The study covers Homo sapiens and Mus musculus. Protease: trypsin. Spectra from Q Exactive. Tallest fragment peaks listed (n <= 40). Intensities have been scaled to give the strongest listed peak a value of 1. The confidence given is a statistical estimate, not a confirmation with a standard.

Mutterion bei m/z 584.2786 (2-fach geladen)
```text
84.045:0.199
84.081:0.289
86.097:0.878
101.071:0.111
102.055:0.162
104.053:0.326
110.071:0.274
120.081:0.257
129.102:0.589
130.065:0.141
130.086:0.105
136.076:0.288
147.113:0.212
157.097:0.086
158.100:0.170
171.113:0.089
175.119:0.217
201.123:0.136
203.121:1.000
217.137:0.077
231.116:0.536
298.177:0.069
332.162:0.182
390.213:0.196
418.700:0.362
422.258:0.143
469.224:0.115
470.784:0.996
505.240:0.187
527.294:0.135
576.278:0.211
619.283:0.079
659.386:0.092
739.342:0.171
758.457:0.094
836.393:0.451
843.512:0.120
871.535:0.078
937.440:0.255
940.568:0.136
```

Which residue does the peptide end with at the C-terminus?
That is lysine (K).

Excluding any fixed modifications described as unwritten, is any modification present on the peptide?
Yes. To be listed: deamidation on N7.

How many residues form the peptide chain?
Number of residues: 10.

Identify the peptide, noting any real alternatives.
1. MVTPYAN(+0.98)GWK (0.99)

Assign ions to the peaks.
147.113 y1+, 390.213 y3+, 505.240 y4+, 576.278 y5+, 739.342 y6+, 836.393 y7+, 418.700 y7++, 937.440 y8+, 469.224 y8++, 231.116 b2+, 332.162 b3+, 129.102 y1-H2O+, 130.086 y1-NH3+, 203.121 a2+, 201.123 internal-VT, 298.177 internal-VTP, 84.081 imm K-NH3, 104.053 imm M, 136.076 imm Y

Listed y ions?
y1, y3, y4, y5, y6, y7 and y8.

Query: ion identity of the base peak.
The m/z 203.121 peak is a2+, meaning the first 2 residues (MV), charge 1+, minus CO.